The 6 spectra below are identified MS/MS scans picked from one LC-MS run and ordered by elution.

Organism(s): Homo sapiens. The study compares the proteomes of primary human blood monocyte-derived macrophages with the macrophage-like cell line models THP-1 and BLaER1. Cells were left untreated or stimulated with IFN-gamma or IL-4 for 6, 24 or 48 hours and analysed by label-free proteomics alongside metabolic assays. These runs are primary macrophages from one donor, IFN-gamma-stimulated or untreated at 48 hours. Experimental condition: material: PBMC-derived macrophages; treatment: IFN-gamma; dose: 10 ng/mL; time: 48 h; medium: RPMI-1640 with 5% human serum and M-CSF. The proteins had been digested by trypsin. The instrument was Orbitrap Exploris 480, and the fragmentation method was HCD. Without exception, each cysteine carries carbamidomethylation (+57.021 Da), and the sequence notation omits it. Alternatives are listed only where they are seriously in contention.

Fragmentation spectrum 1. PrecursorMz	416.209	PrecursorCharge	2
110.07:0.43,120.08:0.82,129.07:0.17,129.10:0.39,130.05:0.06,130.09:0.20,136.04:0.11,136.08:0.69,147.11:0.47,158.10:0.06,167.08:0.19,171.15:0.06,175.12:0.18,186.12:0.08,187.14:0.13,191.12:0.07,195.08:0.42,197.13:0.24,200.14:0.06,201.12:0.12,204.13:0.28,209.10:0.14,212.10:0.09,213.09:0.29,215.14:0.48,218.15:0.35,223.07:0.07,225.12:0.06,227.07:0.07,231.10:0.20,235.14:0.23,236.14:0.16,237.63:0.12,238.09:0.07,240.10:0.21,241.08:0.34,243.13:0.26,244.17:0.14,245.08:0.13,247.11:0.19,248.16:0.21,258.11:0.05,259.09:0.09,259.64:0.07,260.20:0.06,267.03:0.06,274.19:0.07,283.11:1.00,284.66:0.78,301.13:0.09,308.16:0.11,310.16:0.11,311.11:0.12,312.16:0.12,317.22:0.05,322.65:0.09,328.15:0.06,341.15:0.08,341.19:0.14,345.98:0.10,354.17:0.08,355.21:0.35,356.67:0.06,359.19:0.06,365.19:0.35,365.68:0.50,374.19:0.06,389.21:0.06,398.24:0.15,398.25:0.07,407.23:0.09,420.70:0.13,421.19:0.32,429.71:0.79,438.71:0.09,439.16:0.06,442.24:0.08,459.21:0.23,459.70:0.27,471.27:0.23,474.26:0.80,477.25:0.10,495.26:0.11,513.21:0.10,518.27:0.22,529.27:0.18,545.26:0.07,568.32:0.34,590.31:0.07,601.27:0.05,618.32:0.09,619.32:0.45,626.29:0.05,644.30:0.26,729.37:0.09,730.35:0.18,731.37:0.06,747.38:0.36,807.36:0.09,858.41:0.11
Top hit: EDIPETK
Probability: 90%
Monoisotopic mass: 830.4022 Da
Explained intensity: 12%
Ion assignments:
474.26 y4
147.11 y1
129.10 y1-H2O
248.16 y2
130.09 y1-NH3
245.08 b2
237.63 y4(2+)
227.07 b2-H2O
359.19 y3-H2O
Probable co-eluting peptide: EELEQTYHAK (3+), giving y2 218.15, b2 259.09, y3 355.21, y4 518.27, y5 619.32, y6 747.38

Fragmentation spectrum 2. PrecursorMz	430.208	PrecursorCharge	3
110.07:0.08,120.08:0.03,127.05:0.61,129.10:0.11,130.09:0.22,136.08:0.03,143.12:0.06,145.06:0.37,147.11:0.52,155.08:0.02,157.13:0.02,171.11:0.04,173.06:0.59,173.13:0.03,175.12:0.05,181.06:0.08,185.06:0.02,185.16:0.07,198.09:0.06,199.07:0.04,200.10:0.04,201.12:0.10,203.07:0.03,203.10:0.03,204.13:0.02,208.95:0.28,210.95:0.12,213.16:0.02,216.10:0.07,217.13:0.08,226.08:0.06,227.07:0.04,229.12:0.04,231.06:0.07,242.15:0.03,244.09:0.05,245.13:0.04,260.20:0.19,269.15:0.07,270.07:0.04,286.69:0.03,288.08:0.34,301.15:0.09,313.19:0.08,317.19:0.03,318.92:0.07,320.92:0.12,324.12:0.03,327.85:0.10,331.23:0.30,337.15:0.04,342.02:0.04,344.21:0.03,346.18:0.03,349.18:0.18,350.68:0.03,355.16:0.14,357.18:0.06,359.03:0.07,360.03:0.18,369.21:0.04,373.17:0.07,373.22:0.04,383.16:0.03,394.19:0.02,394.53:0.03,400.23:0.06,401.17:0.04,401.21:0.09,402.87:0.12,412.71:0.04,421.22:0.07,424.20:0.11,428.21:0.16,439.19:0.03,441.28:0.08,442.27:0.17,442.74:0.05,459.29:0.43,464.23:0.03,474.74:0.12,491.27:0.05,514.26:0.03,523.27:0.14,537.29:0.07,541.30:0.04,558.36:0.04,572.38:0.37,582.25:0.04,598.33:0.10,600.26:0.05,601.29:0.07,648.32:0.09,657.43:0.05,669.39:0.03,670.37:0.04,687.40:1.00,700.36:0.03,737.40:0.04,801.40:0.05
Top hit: QDPFTVHM[Oxidation]AAR
Probability: 90%
Monoisotopic mass: 1287.6030 Da
Explained intensity: 17%
Ion assignments:
349.18 y9(3+)
523.27 y9(2+)
474.74 y8(2+)
424.20 parent-H2O(3+)
301.15 y5(2+)
401.21 y7(2+)
110.07 Imm-H
601.29 y5
269.15 y5-CH4SO(2+)
216.10 a2
537.29 y5-CH4SO
226.08 b2-H2O
400.23 y4-CH4SO
491.27 y9-CH4SO(2+)
801.40 y7
175.12 y1
442.74 y8-CH4SO(2+)
244.09 b2
369.21 y7-CH4SO(2+)
737.40 y7-CH4SO
227.07 b2-NH3
700.36 y6
317.19 y3
464.23 y4
350.68 y6(2+)
514.26 y9-H2O(2+)
120.08 Imm-F
324.12 b3-NH3
Probable co-eluting peptide: GDDLQAIK (2+), giving y1 147.11, b2 173.06, y2 260.20, b3 288.08, y3 331.23, b4 401.17, y4 459.29, y5 572.38, b6 600.26, y6 687.40

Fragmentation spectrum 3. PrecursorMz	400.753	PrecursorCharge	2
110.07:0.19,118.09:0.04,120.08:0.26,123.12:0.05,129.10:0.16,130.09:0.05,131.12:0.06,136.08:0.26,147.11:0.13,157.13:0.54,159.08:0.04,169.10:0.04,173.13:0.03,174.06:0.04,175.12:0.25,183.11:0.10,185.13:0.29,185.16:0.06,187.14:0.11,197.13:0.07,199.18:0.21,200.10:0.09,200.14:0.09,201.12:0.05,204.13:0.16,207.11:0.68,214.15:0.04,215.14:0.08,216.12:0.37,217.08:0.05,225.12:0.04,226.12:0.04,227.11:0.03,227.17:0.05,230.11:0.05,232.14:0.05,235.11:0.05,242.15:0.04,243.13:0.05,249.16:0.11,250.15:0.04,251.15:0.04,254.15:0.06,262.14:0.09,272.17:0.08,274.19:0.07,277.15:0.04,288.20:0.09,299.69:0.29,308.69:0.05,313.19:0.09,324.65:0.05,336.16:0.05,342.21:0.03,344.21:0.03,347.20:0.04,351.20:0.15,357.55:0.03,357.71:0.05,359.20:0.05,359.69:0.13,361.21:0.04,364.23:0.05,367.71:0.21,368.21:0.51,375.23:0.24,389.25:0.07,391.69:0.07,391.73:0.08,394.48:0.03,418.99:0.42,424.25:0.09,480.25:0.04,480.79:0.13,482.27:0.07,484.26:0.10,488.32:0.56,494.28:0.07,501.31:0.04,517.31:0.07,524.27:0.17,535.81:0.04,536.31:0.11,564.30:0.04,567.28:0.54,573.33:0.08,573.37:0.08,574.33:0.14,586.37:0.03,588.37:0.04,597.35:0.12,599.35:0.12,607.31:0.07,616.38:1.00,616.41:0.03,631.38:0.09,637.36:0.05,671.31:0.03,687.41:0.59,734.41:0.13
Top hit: LAQLTRV
Probability: 95%
Monoisotopic mass: 799.4916 Da
Explained intensity: 30%
Ion assignments:
616.38 y5
687.41 y6
488.32 y4
157.13 a2
299.69 y5-H2O(2+)
185.13 b2
375.23 y3
599.35 y5-NH3
313.19 b3
274.19 y2
308.69 y5(2+)
118.09 y1
342.21 b6(2+)
344.21 y6(2+)

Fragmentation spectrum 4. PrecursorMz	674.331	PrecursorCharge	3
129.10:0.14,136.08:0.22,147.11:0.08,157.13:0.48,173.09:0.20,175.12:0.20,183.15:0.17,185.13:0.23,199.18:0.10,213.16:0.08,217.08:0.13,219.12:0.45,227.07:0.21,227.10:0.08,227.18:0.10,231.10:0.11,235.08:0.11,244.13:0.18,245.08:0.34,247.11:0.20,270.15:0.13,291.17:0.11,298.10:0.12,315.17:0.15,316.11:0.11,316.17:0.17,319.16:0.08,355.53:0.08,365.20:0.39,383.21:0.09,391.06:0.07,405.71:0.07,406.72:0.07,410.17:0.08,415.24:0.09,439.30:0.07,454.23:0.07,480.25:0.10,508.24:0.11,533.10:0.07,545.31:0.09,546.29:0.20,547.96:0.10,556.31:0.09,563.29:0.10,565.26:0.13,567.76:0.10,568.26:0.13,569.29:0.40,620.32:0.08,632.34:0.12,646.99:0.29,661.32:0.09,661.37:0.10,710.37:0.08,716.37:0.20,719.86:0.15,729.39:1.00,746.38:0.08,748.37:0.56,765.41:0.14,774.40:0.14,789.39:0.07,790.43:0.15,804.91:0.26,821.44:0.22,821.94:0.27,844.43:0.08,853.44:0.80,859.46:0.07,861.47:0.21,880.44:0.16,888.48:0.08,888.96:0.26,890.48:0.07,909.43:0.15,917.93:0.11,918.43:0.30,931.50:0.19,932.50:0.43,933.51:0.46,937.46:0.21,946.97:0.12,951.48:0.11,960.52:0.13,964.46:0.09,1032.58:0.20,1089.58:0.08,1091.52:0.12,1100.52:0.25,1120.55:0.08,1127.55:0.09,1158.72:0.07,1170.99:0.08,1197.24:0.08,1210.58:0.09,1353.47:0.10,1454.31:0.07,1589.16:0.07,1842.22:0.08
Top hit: EDAPIGPHLQSM[Oxidation]PSEQIR
Probability: 99%
Monoisotopic mass: 2019.9684 Da
Explained intensity: 40%
Ion assignments:
729.39 y6
853.44 y15(2+)
748.37 y13(2+)
569.29 y15(3+)
365.20 y6(2+)
245.08 b2
821.94 y15-CH4SO(2+) isotope
888.96 y16(2+)
804.91 y14(2+)
821.44 y15-CH4SO(2+)
937.46 y17-H2O(2+)
227.07 b2-H2O
175.12 y1
716.37 y13-CH4SO(2+)
880.44 y16-NH3(2+)
719.86 y12(2+)
565.26 b6-H2O
217.08 a2
298.10 b3-H2O
1091.52 y9
632.34 y5
316.11 b3
508.24 b5-H2O
563.29 internal PHLQS
1127.55 b11-H2O
545.31 y4
844.43 y15-H2O(2+)
Probable co-eluting peptide: THSVNGITEEADPTIYSGK (3+), giving y1 147.11, y3 291.17, y4 454.23, y7 765.41, y9 951.48

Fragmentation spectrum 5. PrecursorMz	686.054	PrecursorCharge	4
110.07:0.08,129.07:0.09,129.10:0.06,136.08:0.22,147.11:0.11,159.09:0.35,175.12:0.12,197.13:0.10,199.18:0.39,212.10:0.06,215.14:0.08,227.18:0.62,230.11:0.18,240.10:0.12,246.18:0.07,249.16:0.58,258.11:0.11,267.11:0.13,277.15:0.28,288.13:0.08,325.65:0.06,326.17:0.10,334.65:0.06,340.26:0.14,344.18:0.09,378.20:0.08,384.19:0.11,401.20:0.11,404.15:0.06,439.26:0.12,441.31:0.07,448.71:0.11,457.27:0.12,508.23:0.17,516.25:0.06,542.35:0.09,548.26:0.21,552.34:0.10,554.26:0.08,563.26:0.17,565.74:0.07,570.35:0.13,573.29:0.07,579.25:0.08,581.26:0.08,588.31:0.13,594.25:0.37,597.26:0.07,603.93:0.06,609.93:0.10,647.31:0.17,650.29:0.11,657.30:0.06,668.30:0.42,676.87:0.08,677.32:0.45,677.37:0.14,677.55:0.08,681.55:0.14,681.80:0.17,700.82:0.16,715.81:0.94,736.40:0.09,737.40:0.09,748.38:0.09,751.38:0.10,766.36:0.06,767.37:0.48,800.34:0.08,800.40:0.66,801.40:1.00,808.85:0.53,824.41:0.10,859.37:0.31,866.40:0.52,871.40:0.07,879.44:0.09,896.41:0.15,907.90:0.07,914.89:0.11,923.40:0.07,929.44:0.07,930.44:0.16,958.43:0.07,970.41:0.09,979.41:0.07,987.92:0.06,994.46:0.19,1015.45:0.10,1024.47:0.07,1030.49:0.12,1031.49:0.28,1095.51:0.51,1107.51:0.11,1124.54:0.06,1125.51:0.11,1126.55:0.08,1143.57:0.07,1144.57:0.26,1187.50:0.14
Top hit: HEVGSSAVEQTWGWGDGSSHGSQAER
Probability: 99%
Monoisotopic mass: 2740.1862 Da
Explained intensity: 39%
Ion assignments:
715.81 y14(2+)
808.85 y15(2+)
767.37 b8
668.30 b7
594.25 y12(2+)
159.09 Imm-W
859.37 y16(2+)
563.26 b11(2+)
647.31 y6
508.23 y10(2+)
681.80 parent-NH3(4+)
896.41 b9
681.55 parent-H2O(4+)
1187.50 y12
267.11 b2
175.12 y1
1107.51 b11-H2O
914.89 y17-NH3(2+)
384.19 b8(2+)
448.71 b9(2+)
650.29 b7-H2O
1125.51 b11
1015.45 y10
970.41 b19-H2O(2+)
554.26 b11-H2O(2+)
579.25 b6-H2O
800.34 y15-NH3(2+)
110.07 Imm-H
1024.47 b10
979.41 b19(2+)
597.26 b6
565.74 y11(2+)
958.43 y9
871.40 y8
923.40 y17(2+)
987.92 y18(2+)
334.65 b7(2+)
212.10 b4(2+)
766.36 y7-H2O
325.65 b7-H2O(2+)

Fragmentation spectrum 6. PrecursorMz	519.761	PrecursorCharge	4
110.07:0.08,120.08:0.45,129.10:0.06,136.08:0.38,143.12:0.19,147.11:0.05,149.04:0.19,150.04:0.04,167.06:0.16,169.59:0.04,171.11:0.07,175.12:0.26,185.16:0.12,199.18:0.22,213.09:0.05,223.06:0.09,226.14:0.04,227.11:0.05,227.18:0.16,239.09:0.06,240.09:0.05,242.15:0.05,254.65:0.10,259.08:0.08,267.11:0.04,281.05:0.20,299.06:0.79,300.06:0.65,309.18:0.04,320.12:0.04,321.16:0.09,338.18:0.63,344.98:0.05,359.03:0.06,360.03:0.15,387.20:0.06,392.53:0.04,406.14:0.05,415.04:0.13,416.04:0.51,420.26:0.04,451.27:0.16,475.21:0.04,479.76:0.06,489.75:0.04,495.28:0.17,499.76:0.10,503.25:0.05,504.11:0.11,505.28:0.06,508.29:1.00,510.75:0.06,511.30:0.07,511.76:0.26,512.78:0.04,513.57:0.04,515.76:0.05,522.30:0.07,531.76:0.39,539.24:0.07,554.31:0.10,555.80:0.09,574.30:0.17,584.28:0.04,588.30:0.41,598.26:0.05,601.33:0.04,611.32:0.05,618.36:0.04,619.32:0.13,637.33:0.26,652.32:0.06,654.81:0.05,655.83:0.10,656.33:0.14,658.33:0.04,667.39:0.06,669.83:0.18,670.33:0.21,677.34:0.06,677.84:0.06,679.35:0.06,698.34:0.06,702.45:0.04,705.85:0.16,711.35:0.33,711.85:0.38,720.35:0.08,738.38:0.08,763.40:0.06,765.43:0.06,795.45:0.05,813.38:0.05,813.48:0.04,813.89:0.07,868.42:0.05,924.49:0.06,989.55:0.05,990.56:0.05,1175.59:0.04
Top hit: LLEHVEM[Oxidation]HGLYTEGLYR
Probability: 99%
Monoisotopic mass: 2075.0146 Da
Explained intensity: 44%
Ion assignments:
508.29 y4
338.18 y2
588.30 b10(2+)
531.76 b9(2+)
711.85 b12-H2O(2+) isotope
136.08 Imm-Y
711.35 b12-H2O(2+)
175.12 y1
637.33 y5
199.18 a2
670.33 b11(2+) isotope
669.83 b11(2+)
451.27 y3
227.18 b2
619.32 y5-H2O
254.65 y4(2+)
321.16 y2-NH3
110.07 Imm-H
720.35 b12(2+)
738.38 y6
813.89 b14(2+) isotope
813.38 b14(2+)
503.25 b8(2+)
868.42 b7
226.14 y3(2+)
392.53 b10(3+)
1175.59 b10
169.59 y2(2+)